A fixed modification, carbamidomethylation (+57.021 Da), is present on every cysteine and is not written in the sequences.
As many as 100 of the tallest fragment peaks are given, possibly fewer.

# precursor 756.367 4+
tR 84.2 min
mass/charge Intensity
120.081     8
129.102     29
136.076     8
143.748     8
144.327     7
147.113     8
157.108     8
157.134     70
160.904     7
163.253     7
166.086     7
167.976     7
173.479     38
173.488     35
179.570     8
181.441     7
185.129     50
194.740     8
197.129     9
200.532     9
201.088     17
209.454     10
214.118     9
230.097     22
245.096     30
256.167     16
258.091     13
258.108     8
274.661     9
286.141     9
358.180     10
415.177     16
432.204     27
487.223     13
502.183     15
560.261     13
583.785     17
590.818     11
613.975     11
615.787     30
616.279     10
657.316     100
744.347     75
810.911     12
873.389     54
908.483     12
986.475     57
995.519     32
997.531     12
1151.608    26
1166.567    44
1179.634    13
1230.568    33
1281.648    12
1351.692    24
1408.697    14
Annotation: 432.204: y3 +PCR, 560.261: y5 +GA, 657.316: y6 +P, 744.347: y7 +S, 873.389: y8 +E, 986.475: y9 +L, 1230.568: y11 +PM[Oxidation], 615.787: y11 2+, 185.129: b2 +AL, 256.167: b3 +A, 157.108: y1-H2O, 415.177: y3-NH3, 1166.567: y11-CH4SO, 583.785: y11-CH4SO 2+, 157.134: a2, 201.088: internal AE, 230.097: internal PC-CO, 245.096: internal PM[Oxidation], 258.091: internal PC, 258.108: internal AEG, 286.141: internal EGV, 358.180: internal PM[Oxidation]L, 487.223: internal PM[Oxidation]LE, 502.183: internal PCPM[Oxidation]
Assignment: ALAEGVSASLHTLLGDPCPM[Oxidation]LESPGAPCR
Match confidence: 90%
Mods: oxidation on M20
Calculated mass: 3021.4358 Da
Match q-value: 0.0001
Protein match: Protein deacetylase HDAC6 (HDAC6, Q9UBN7)
Position in protein: 390-418
Species: Homo sapiens
Neutral mass: 3021.439 Da
Residues the ladder does not order: A1-L2, E4-C18, P19-M20, G25-A26, P27-R29

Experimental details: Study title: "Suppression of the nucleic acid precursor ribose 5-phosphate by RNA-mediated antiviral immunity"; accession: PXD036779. The sample was taken from Homo sapiens. Sample details: strain: HEK293 (PKR suppressed); material: cells; time: 48 h after transfection; extract: GFP-Trap pull-down, tryptic digest. Cleaved with trypsin. Acquisition instrument: Orbitrap Fusion.